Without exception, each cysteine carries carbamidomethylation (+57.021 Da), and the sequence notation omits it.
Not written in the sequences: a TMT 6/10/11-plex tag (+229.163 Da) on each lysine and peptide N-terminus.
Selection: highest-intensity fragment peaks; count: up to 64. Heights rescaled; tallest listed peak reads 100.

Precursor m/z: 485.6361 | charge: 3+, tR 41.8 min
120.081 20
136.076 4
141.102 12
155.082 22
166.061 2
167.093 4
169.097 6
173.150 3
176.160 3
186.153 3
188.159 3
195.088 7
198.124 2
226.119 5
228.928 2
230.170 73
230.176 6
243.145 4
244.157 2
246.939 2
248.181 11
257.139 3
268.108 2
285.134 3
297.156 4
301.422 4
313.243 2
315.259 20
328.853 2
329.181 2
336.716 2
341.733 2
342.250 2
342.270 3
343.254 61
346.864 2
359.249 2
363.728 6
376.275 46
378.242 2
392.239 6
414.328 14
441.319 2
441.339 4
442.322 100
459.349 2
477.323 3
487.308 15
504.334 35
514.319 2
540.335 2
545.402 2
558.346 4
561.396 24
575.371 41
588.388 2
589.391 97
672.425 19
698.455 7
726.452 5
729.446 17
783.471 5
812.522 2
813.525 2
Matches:
1. LVFHGPAQK: very strong
Molecular formula: C63[13C]8H113N15[15N]2O15
Theoretical neutral mass: 1453.8811 Da
Mass error: +3.7 ppm
Intensity explained: 88%
Cleavages seen: 8 of 8
Protein: Broad substrate specificity ATP-binding cassette transporter ABCG2 (Abcg2, Q7TMS5)
Location: 263-271
Observed mass: 1453.886 Da
Peak annotations:
imm. F 120.081
int. PA-28 141.102
int. GP 155.082
int. HG-28 167.093
int. PA 169.097
int. HG 195.088
int. GPA 226.119
intact tag 230.170
y2-17^2 244.157
int. FH-28 257.139
int. FH 285.134
int. PAQ 297.156
a1 315.259
y4^2 336.716
b1 343.254
y1-17 359.249
b4^2 363.728
y1 376.275
b5^2 392.239
a2 414.328
b2 442.322
y2-17 487.308
y2 504.334
y3-17 558.346
a3 561.396
y3 575.371
b3 589.391
y4 672.425
a4 698.455
b4 726.452
y5 729.446
b5 783.471

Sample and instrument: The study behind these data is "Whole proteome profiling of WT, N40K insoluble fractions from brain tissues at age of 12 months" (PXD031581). The sample was sourced from Mus musculus. Sample details: run type: fraction series; material: hippocampus; time: 12 months of age; extract: RIPA-insoluble fraction (8 M urea, 2% SDS); tmt mix: wild type and N40K transgenic; fraction: 34. The protease used was trypsin. Mass spectrometer: Q Exactive HF. Fragmentation method: HCD.